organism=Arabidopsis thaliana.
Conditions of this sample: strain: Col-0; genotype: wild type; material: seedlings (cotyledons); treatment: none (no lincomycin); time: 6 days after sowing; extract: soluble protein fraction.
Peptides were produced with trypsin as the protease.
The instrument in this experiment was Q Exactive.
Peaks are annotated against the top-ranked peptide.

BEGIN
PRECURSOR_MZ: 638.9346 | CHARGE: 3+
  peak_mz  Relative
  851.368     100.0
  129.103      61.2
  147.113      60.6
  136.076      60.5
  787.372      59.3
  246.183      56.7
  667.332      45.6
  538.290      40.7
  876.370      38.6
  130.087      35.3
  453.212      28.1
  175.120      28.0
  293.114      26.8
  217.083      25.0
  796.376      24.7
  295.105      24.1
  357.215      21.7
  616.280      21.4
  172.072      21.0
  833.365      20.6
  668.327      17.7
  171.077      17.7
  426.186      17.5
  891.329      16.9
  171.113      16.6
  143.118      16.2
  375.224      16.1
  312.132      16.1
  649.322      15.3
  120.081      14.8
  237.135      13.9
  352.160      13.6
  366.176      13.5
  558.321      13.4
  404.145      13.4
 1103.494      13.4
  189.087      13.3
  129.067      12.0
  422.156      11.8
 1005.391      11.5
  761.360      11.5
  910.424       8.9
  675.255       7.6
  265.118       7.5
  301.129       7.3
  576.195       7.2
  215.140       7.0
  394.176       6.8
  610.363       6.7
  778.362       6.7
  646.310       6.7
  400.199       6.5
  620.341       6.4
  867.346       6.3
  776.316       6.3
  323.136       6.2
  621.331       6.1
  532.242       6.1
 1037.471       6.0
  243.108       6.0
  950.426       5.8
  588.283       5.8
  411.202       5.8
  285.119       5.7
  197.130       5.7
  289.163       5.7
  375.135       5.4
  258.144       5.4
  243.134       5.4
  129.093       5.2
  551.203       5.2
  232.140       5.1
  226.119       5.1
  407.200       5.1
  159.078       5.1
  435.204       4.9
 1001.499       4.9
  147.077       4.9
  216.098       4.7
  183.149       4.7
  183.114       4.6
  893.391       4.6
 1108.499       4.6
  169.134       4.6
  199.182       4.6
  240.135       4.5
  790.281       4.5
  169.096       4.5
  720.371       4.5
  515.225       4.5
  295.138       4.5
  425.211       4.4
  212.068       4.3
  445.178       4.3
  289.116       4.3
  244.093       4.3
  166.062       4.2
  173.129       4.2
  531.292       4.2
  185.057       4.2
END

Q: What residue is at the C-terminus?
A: Lysine, symbol K.

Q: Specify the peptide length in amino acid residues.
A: Number of residues: 15.

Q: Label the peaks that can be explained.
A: y1-H2O 129.103 | y1-NH3 130.087 | Y immonium 136.076 | y1 147.113 | a2 189.087 | b2 217.083 | y2 246.183 | y3-H2O 357.215 | y3 375.224 | internal VHY 400.199 | internal EEY-H2O 404.145 | internal EEY 422.156 | b4-H2O 435.204 | b4 453.212 | internal DVHY 515.225 | y4 538.290 | b9-H2O^2 551.203 | a5 588.283 | b5 616.280 | y5-H2O 649.322 | y5 667.332 | b6 776.316 | y6-H2O 778.362 | y6 796.376 | b7 891.329 | y7-NH3 893.391 | y7 910.424 | b8 1005.391

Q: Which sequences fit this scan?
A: {"TDVHYC[Carbamidomethyl]DNNEEYEVK": 0.99}

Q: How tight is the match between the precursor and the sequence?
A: Calculated m/z 638.9319 implies an error of +4.3 ppm.

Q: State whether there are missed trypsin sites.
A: There are none.

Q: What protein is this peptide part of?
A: MD-2-related lipid recognition domain-containing protein / ML domain-containing protein (At3g11780, F4J7G5), residues 25 to 39 (not unique: other genes encoding it, 2).

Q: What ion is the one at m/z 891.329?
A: m/z 891.329, ion b7, the first 7 residues (TDVHYCD), charge 1+.